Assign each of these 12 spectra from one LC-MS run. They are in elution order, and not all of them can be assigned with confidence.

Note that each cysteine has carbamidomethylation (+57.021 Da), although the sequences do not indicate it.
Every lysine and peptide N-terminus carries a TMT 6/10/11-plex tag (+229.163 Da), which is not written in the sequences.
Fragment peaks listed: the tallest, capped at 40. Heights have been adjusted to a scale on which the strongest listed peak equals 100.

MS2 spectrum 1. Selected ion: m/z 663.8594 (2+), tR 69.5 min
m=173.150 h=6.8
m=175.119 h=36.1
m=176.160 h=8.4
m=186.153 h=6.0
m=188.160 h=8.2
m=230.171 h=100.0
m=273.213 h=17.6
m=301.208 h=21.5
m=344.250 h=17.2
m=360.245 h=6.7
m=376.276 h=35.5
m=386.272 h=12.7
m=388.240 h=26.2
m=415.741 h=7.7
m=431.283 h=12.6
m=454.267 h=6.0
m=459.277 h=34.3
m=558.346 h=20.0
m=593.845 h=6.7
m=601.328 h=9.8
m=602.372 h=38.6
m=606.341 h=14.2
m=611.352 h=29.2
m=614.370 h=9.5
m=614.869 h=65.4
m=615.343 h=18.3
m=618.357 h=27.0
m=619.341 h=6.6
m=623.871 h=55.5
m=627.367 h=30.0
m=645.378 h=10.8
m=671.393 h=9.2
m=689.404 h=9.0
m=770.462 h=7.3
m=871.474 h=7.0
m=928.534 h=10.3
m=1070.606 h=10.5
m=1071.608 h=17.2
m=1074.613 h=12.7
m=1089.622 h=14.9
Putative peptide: ASAVS[Phospho]PEK, probability 99%
Identified fragments: cleaved tag (230.171), a1 (273.213), b1 (301.208), a2 (360.245), y1 (376.276), b2 (388.240), a3 (431.283), b3 (459.277), b4 (558.346), y3 (602.372), precursor-H3PO4^2 (614.869), b5-H3PO4 (627.367), y4-H3PO4 (671.393), y5-H3PO4 (770.462), y7-H3PO4 (928.534)

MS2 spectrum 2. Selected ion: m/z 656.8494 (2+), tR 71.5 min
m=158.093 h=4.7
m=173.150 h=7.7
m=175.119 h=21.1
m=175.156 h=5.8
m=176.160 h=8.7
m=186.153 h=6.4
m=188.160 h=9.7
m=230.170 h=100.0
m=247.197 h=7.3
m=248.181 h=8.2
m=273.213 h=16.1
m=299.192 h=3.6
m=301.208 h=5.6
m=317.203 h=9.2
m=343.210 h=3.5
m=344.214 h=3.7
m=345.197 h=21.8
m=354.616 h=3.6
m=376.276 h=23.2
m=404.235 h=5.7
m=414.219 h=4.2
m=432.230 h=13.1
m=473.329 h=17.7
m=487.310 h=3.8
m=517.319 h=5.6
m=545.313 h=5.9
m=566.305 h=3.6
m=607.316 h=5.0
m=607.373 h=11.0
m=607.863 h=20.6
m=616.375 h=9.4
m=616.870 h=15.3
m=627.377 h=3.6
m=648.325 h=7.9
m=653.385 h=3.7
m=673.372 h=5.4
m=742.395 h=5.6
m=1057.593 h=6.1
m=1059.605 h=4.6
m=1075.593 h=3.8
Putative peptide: DSIQS[Phospho]PK, probability 99%
Identified fragments: cleaved tag (230.170), a1 (317.203), b1 (345.197), y1 (376.276), a2 (404.235), b2-H2O (414.219), b2 (432.230), y2 (473.329), a3 (517.319), b3 (545.313), precursor-H3PO4^2 (607.863), b4 (673.372), b5-H3PO4 (742.395)

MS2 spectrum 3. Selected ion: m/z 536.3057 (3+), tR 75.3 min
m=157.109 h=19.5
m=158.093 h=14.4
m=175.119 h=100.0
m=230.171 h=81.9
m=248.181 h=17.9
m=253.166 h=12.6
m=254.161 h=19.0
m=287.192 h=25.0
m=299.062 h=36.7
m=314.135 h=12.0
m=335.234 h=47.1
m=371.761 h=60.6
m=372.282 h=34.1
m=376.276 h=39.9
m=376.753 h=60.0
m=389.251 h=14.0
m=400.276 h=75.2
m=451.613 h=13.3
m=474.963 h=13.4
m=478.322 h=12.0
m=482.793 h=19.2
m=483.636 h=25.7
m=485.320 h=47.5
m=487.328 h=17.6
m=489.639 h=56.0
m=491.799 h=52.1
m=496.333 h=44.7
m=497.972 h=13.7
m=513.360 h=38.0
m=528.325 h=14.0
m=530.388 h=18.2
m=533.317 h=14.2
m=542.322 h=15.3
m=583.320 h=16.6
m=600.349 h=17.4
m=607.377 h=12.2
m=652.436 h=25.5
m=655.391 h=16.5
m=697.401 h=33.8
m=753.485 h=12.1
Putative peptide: GILRT[Phospho]PDTIRR, probability 85%; else GILRTPDT[Phospho]IRR, probability 15%
Identified fragments, assuming the first: y1-H2O (157.109), y1-NH3 (158.093), y1 (175.119), cleaved tag (230.171), b1 (287.192), internal-PDT (314.135), b4^2 (335.234), a2 (372.282), b5-H3PO4^2 (376.753), b2 (400.276), b7-H3PO4^2 (482.793), b3 (513.360), y4-NH3 (528.325), b8-H3PO4^2 (533.317), internal-PDTIR (583.320), b4-NH3 (652.436)

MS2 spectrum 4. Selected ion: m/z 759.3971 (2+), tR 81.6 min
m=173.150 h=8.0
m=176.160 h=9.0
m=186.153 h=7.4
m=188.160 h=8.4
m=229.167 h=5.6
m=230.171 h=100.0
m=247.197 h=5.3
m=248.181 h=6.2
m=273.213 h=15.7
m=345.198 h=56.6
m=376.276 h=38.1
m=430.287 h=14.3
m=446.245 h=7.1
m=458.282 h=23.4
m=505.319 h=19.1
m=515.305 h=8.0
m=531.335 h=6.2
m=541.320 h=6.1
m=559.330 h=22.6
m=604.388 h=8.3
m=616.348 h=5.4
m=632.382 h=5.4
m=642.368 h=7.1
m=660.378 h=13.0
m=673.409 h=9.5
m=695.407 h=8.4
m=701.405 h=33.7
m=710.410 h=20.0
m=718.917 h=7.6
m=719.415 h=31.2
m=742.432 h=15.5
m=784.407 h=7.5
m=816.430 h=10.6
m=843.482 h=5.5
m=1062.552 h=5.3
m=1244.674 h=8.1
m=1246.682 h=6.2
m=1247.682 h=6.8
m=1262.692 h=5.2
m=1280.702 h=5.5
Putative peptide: DLTTSS[Phospho]VEK, probability 85%; else DLTTS[Phospho]SVEK, probability 15%
Identified fragments, assuming the first: cleaved tag (230.171), b1 (345.198), y1 (376.276), a2 (430.287), b2 (458.282), y2 (505.319), a3 (531.335), b3-H2O (541.320), b3 (559.330), y3 (604.388), a4 (632.382), b4-H2O (642.368), b4 (660.378), y4-H3PO4 (673.409), precursor-H3PO4^2 (710.410), b6-H3PO4 (816.430)

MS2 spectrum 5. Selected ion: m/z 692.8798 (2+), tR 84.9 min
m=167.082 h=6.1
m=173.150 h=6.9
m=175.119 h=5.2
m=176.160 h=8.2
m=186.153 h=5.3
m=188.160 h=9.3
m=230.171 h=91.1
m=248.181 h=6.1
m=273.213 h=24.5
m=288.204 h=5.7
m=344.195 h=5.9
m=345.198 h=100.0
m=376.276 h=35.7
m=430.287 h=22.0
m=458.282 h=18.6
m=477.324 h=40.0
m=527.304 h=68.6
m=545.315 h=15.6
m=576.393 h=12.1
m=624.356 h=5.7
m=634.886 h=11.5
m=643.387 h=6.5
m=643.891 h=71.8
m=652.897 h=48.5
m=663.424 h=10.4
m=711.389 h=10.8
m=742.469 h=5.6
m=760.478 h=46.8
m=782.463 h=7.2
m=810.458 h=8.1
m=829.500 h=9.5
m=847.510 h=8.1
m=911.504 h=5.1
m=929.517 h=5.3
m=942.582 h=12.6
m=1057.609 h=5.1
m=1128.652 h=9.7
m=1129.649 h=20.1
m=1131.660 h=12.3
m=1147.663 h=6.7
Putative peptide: DIS[Phospho]PSVTK, probability 99%
Identified fragments: cleaved tag (230.171), b1 (345.198), y1 (376.276), a2 (430.287), b2 (458.282), y2 (477.324), b3-H3PO4 (527.304), y3 (576.393), b4-H3PO4 (624.356), precursor-H3PO4^2 (643.891), y4 (663.424), b5-H3PO4 (711.389), y5-H2O (742.469), y5 (760.478), b6-H3PO4 (810.458), y6-H3PO4 (829.500), b7-H3PO4 (911.504), y7-H3PO4 (942.582)

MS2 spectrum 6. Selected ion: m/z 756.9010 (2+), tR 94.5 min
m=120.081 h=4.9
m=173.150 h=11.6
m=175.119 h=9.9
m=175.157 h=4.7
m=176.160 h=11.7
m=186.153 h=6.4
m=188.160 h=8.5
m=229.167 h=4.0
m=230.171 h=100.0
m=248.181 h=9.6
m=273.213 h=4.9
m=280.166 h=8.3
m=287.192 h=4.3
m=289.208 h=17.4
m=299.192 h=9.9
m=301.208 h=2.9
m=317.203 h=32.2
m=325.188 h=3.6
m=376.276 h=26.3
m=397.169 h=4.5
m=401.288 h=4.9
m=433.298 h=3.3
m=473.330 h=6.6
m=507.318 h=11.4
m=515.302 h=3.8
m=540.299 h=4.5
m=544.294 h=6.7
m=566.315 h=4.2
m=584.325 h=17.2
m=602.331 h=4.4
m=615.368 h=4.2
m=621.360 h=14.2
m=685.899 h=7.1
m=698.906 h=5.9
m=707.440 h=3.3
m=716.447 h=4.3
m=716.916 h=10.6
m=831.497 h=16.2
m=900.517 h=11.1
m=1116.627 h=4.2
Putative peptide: SPTS[Phospho]PLNMK, probability 95%
Identified fragments: cleaved tag (230.171), a1 (289.208), b1 (317.203), internal-PLN (325.188), y1 (376.276), y2 (507.318), b3 (515.302), b4-H3PO4 (584.325), y3 (621.360), y5 (831.497), y6-H3PO4 (900.517)

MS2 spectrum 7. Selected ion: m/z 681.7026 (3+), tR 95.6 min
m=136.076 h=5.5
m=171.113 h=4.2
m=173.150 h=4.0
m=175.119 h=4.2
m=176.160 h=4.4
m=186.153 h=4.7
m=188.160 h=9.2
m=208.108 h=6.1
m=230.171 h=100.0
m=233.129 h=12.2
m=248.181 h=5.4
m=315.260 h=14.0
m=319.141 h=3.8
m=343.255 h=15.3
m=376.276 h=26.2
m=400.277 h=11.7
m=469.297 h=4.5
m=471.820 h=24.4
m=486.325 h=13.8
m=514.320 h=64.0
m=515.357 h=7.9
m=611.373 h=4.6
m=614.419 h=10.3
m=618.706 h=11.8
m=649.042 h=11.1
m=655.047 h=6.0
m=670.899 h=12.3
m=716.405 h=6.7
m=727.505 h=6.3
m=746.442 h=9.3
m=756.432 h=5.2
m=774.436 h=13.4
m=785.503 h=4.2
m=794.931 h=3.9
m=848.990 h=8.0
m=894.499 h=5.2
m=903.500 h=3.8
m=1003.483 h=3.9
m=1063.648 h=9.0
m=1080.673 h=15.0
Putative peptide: LGNPYCS[Phospho]PTLVRK, probability 98%
Identified fragments: Y immonium (136.076), cleaved tag (230.171), a1 (315.260), b1 (343.255), y1 (376.276), b2 (400.277), y6^2 (471.820), a3 (486.325), b3 (514.320), b4 (611.373), y3-NH3 (614.419), precursor-H3PO4^3 (649.042), y10-H3PO4^2 (716.405), y4-NH3 (727.505), a5 (746.442), b5-H2O (756.432), b5 (774.436), b7-H3PO4 (1003.483)

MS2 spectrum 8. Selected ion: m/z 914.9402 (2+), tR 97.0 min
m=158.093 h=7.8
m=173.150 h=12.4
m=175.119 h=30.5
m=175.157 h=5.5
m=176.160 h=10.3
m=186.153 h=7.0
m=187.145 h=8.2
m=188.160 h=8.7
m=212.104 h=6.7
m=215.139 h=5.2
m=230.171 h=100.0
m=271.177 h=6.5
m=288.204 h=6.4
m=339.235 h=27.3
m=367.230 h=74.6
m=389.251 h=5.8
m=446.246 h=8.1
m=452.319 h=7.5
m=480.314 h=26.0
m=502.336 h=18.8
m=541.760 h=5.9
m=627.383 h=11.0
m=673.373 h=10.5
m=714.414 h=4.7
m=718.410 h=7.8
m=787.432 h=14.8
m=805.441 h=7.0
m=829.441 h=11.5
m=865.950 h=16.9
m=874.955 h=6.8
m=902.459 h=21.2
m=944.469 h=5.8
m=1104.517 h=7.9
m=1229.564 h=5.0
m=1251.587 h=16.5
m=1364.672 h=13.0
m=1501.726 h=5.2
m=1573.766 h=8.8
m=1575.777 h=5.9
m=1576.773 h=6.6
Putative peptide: HIFSDDS[Phospho]SELTIR, probability 95%
Identified fragments: y1-NH3 (158.093), y1 (175.119), internal-LT-CO (187.145), internal-LT (215.139), cleaved tag (230.171), y2-NH3 (271.177), y2 (288.204), a1 (339.235), b1 (367.230), y3 (389.251), a2 (452.319), b2 (480.314), y4 (502.336), b3 (627.383), b4 (714.414), y6 (718.410), y7-H3PO4 (787.432), b5 (829.441), precursor-H3PO4^2 (865.950), y8-H3PO4 (902.459), b6 (944.469), y10-H3PO4 (1104.517), b9-H3PO4 (1229.564), y11-H3PO4 (1251.587), y12-H3PO4 (1364.672)

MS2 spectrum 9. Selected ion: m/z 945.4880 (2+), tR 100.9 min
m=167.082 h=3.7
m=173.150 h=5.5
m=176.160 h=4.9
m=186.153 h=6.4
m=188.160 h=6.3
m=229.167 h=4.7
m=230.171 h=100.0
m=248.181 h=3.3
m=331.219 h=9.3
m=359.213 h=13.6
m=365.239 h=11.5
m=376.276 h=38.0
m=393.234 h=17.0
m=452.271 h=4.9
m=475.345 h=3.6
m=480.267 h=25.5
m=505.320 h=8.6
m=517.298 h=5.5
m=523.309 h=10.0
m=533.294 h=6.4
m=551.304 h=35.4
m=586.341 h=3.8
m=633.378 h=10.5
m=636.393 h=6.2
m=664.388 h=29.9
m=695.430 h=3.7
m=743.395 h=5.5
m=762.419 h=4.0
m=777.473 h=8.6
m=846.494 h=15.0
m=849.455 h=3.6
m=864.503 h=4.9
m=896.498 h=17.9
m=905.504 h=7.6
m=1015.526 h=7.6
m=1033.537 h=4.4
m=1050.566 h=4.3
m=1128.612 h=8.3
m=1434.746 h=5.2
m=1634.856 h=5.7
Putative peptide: YSALLS[Phospho]PSEQEK, probability 80%; else YSALLSPS[Phospho]EQEK, probability 20%
Identified fragments, assuming the first: cleaved tag (230.171), a1 (365.239), y1 (376.276), b1 (393.234), a2 (452.271), b2 (480.267), y2 (505.320), a3 (523.309), b3-H2O (533.294), b3 (551.304), y3 (633.378), a4 (636.393), b4 (664.388), y4 (762.419), b5 (777.473), b6-H3PO4 (846.494), y5 (849.455), precursor-H3PO4^2 (896.498), y7-H3PO4 (1015.526), y8-H3PO4 (1128.612)

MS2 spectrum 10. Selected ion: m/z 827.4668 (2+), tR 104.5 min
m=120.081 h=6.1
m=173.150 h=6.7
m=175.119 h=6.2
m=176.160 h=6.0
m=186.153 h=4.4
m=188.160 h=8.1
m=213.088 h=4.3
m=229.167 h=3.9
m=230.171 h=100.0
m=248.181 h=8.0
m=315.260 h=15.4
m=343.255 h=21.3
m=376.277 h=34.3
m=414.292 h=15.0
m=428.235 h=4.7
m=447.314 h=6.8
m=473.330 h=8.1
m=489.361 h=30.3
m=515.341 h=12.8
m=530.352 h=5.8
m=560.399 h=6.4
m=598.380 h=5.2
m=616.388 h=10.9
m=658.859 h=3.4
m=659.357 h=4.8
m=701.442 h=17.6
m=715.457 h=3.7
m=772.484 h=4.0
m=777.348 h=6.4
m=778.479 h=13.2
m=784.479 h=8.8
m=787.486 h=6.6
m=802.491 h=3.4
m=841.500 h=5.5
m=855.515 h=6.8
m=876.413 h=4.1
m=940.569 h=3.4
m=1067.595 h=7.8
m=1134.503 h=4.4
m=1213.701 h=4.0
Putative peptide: LATTVS[Phospho]APDLK, probability 99%
Identified fragments: internal-PD (213.088), cleaved tag (230.171), a1 (315.260), b1 (343.255), y1 (376.277), b2 (414.292), y2 (489.361), b3 (515.341), b4-H2O (598.380), b4 (616.388), y4 (701.442), b5 (715.457), y5 (772.484), precursor-H3PO4^2 (778.479), b6-H3PO4 (784.479), y6-H3PO4 (841.500), b7-H3PO4 (855.515), y7-H3PO4 (940.569), b9-H3PO4 (1067.595), y10-H3PO4 (1213.701)

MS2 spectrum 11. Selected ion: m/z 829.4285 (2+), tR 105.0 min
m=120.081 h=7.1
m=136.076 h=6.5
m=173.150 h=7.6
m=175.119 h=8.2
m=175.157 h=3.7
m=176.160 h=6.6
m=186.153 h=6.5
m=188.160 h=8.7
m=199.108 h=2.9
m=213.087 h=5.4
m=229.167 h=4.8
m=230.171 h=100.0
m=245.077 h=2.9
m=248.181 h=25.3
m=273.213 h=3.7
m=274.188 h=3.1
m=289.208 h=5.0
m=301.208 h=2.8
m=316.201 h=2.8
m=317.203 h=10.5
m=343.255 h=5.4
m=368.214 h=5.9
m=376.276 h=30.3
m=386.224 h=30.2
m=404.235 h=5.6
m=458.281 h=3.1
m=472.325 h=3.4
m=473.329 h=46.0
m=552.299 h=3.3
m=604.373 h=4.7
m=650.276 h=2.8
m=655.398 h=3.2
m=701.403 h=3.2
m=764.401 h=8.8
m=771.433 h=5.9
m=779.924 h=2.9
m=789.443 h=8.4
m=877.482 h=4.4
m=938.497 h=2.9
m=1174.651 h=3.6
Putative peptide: SS[Phospho]PSIICMPK, probability 90%; else SSPS[Phospho]IICMPK, probability 10%
Identified fragments, assuming the first: cleaved tag (230.171), a1 (289.208), b1 (317.203), y1 (376.276), b2-H3PO4 (386.224), y2 (473.329), y3 (604.373), b4-H2O (650.276), y4 (764.401), y5 (877.482), y8 (1174.651)

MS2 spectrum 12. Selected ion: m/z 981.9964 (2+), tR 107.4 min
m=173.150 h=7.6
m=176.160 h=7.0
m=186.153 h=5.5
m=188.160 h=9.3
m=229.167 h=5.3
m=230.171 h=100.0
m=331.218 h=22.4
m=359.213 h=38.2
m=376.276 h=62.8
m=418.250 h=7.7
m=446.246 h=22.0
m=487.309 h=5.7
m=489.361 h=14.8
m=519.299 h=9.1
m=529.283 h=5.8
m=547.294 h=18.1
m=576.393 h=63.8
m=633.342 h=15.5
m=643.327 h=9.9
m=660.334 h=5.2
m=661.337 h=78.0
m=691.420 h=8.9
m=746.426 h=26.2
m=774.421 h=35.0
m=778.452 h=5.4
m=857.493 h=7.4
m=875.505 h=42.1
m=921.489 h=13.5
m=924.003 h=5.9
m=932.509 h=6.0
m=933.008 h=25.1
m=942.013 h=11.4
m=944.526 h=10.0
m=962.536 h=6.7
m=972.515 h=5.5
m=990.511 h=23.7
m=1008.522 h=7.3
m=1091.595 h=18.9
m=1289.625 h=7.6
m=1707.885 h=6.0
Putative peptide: ESTNIFS[Phospho]PSDSLK, probability 99%
Identified fragments: cleaved tag (230.171), a1 (331.218), b1 (359.213), y1 (376.276), a2 (418.250), b2 (446.246), y2 (489.361), a3 (519.299), b3-H2O (529.283), b3 (547.294), y3 (576.393), a4 (633.342), b4-H2O (643.327), b4 (661.337), y4 (691.420), a5 (746.426), b5 (774.421), y5 (778.452), y6-H2O (857.493), y6 (875.505), b6 (921.489), precursor-H3PO4^2 (933.008), y7-H3PO4 (944.526), b7-H3PO4 (990.511), y8-H3PO4 (1091.595), b10-H3PO4 (1289.625)

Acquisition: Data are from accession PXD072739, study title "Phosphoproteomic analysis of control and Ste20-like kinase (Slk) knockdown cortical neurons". In terms of species, the sample is from Mus musculus. Sample conditions: material: cultured cortical neurons; time: 14-15 days in vitro; medium: Basal Medium Eagle with B-27, FBS, glucose, L-glutamine; extract: phosphopeptide enrichment; mixed conditions: control vector (channels 126-128C) and Slk knockdown shRNA (channels 129N-131). Protease: trypsin. Fragment spectra were generated by HCD and measured on Q Exactive.